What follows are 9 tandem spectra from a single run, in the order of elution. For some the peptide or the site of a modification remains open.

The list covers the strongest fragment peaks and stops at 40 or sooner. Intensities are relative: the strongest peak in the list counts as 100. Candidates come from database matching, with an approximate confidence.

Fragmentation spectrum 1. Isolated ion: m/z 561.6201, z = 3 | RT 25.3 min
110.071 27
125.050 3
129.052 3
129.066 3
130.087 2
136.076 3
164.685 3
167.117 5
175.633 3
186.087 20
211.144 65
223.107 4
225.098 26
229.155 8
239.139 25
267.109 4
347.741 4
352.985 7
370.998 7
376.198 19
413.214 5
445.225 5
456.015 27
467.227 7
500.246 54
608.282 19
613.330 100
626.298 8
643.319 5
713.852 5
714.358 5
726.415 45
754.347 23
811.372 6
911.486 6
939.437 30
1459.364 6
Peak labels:
  110.071 imm(H)
  130.087 y1-NH3+
  136.076 imm(Y)
  186.087 internal QG
  225.098 internal HS
  229.155 a2+
  239.139 b2-H2O+
  267.109 internal HE
  376.198 b3-H2O+
  413.214 y3+
  467.227 internal ISHE
  500.246 y4+
  613.330 y5+
  626.298 b5-H2O+
  713.852 y12++
  714.358 y12++ iso1
  726.415 y6+
  754.347 b6-H2O+
  811.372 b7-H2O+
  911.486 y8+
  939.437 b8-H2O+
Likeliest peptide: (ac)-TIHSYQGQIISHEK (good, 90%)
Mass error: -2.3 ppm | Bonds covered: 6 of 13

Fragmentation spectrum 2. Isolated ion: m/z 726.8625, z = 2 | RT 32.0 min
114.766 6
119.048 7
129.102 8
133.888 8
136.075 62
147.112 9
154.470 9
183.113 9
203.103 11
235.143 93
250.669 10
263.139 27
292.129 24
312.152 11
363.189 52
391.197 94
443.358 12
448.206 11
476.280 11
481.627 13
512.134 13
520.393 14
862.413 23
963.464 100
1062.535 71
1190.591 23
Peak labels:
  129.102 y1-H2O+
  136.075 imm(Y)
  147.112 y1+
  235.143 a2+
  263.139 b2+
  292.129 internal YQ
  363.189 y3+
  391.197 b3+
  476.280 y4+
  862.413 y7+
  963.464 y8+
  1062.535 y9+
  1190.591 y10+
Likeliest peptide: VYQVTEQ(deam)QISEK (tentative, 50%); VYQVTEQQ(deam)ISEK (tentative, 45%)
Localization is not certain.

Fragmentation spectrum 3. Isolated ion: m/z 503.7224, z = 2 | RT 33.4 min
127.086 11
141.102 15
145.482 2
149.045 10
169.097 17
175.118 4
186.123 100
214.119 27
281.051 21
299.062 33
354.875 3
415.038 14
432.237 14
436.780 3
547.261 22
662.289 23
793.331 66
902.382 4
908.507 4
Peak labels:
  175.118 y1+
  186.123 a2+
  214.119 b2+
  432.237 y3+
  547.261 y4+
  662.289 y5+
  793.331 y6+
Likeliest peptide: NVMN(deam)DAWR (firm, 99%)
Mass error: -3.5 ppm | Bonds covered: 5 of 7

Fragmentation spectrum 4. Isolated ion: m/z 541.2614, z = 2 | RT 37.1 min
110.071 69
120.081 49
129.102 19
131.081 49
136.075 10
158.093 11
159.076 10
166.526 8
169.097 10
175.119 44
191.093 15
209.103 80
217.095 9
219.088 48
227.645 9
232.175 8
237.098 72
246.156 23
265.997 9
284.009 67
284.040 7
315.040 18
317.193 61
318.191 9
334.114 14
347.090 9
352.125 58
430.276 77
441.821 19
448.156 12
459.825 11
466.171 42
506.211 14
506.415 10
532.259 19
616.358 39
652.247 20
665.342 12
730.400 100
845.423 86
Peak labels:
  110.071 imm(H)
  158.093 y1-NH3+
  175.119 y1+
  209.103 a2+
  219.088 b2-H2O+
  237.098 b2+
  246.156 y2+
  317.193 y3+
  334.114 b3-H2O+
  352.125 b3+
  430.276 y4+
  448.156 b4-H2O+
  466.171 b4+
  532.259 precursor-H2O++
  616.358 y5+
  652.247 b5+
  730.400 y6+
  845.423 y7+
Likeliest peptide: (ac)-GHDNWLAAR (firm, 99%)
Mass error: -1.7 ppm | Bonds covered: 7 of 8

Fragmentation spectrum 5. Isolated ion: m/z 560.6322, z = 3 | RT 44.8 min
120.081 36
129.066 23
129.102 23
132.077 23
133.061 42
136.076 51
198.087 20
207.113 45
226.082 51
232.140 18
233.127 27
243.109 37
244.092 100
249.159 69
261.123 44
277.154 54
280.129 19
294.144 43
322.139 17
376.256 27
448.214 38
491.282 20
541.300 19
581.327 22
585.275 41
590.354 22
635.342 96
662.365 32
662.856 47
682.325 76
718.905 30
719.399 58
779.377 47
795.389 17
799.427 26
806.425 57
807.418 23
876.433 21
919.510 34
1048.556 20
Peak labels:
  129.102 y1-H2O+
  136.076 imm(Y)
  226.082 b2-NH3+
  243.109 b2+
  376.256 y3+
  491.282 y4+
  581.327 y10++
  590.354 y5+
  662.856 y11++
  719.399 y6+
  806.425 y7+
  919.510 y8+
  1048.556 y9+
Likeliest peptide: NQIYIQ(deam)LSEVDKTK (firm, 98%)
Mass error: -1.8 ppm | Bonds covered: 10 of 13
Likely co-fragmented peptide: PPYLPPRPGFFPPPPHSEGR/4 at m/z 561.29, with y2+ 232.140, y4+ 448.214, y5+ 585.275, y6+ 682.325, y7+ 779.377, y8+ 876.433

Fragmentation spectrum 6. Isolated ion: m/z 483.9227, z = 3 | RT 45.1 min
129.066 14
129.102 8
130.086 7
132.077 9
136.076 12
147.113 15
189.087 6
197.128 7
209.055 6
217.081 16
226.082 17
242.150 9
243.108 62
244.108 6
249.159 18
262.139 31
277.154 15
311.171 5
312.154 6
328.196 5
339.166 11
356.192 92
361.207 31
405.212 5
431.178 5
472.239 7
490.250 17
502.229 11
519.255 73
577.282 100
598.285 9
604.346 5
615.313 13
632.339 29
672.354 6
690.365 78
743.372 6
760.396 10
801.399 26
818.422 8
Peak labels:
  129.102 y1-H2O+
  130.086 y1-NH3+
  136.076 imm(Y)
  147.113 y1+
  189.087 internal SE-CO
  217.081 internal SE
  226.082 b2-NH3+
  242.150 internal QI
  243.108 b2+
  249.159 internal IY-CO
  262.139 y2+
  277.154 internal IY
  328.196 a3+
  339.166 b3-NH3+
  356.192 b3+
  361.207 y3+
  405.212 internal QIY
  431.178 internal SEVD
  472.239 y4-H2O+
  490.250 y4+
  502.229 b4-NH3+
  519.255 b4+
  577.282 y5+
  604.346 a5+
  615.313 b5-NH3+
  632.339 b5+
  672.354 y6-H2O+
  690.365 y6+
  743.372 b6-NH3+
  760.396 b6+
  801.399 y7-NH3+
  818.422 y7+
Likeliest peptide: NQIYIQLSEVDK (firm, 99%)
Mass error: -3.3 ppm | Bonds covered: 10 of 11

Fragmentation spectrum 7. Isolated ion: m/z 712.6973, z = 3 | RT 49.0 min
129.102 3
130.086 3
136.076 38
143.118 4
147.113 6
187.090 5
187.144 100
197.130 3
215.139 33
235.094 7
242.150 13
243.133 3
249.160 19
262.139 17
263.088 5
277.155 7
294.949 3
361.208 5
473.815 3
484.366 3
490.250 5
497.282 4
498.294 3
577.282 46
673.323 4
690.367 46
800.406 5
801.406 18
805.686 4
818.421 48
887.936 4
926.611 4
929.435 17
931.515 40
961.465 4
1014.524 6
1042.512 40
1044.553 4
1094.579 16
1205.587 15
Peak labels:
  129.102 y1-H2O+
  130.086 y1-NH3+
  136.076 imm(Y)
  147.113 y1+
  187.144 a2+
  197.130 b2-H2O+
  215.139 b2+
  242.150 internal QI
  243.133 internal LE
  249.160 internal IY-CO
  262.139 y2+
  277.155 internal IY
  361.208 y3+
  490.250 y4+
  577.282 y5+
  690.367 y6+
  800.406 y7-H2O+
  801.406 y7-NH3+
  818.421 y7+
  887.936 y15-H2O++
  929.435 b8+
  931.515 y8+
  961.465 y16++
  1014.524 a9+
  1042.512 b9+
  1094.579 y9+
  1205.587 b10+
Likeliest peptide: TLEGERN(deam)QIYIQLSEVDK (tentative, 60%); TLEGERNQ(deam)IYIQLSEVDK (tentative, 40%)
Localization is not certain.

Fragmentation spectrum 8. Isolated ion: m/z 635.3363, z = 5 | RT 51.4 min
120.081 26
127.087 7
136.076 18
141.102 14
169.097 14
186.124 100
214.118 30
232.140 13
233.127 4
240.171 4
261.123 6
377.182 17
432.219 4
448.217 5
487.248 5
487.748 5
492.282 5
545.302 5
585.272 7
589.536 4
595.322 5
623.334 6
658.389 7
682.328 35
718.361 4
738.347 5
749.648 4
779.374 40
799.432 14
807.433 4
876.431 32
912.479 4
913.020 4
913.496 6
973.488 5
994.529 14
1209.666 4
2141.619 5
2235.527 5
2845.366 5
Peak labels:
  120.081 imm(F)
  136.076 imm(Y)
  186.124 a2+
  214.118 b2+
  232.140 y2+
  233.127 internal YP-CO
  261.123 internal YP
  377.182 b3+
  448.217 y4+
  487.248 y9++
  487.748 y9++ iso1
  585.272 y5+
  682.328 y6+
  779.374 y7+
  876.431 y8+
  973.488 y9+
Likeliest peptide: NVYPPRGFPPYLPPRPGFFPPPPHSEGR (good, 90%)
Mass error: +8.1 ppm | Bonds covered: 9 of 27

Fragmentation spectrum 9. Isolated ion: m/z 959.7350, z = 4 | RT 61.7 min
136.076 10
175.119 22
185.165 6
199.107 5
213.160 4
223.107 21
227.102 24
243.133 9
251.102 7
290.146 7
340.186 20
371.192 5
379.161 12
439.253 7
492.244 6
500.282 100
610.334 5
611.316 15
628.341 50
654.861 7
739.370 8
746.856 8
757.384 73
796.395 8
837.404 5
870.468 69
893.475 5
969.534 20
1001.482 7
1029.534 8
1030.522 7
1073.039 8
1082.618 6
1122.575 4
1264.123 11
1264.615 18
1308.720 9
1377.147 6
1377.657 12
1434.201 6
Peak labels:
  136.076 imm(Y)
  175.119 y1+
  185.165 internal LV-CO
  199.107 internal PE-CO
  213.160 internal LV
  223.107 a2+
  227.102 internal PE
  243.133 internal EL
  251.102 b2+
  290.146 y2+
  340.186 internal PEL
  371.192 internal LEQ
  379.161 b3+
  439.253 internal PELV
  492.244 b4+
  500.282 y4+
  610.334 y5-H2O+
  611.316 y5-NH3+
  628.341 y5+
  654.861 y11++
  739.370 y6-H2O+
  746.856 b13++
  757.384 y6+
  796.395 b14++
  837.404 b15-NH3++
  870.468 y7+
  969.534 y8+
  1029.534 y18++
  1073.039 y19++
  1082.618 y9+
  1122.575 y20++
  1308.720 y11+
  1377.147 b25++
  1377.657 b25++ iso1
Likeliest peptide: SYQLSSNLHFSLDVVSGTDGQKYPELVLEQPLDR picked at isotope +1 (good, 90%)
Bonds covered: 16 of 33

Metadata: Sample organism: Homo sapiens. Proteins were cut into peptides with trypsin. Peptide fragmentation: HCD.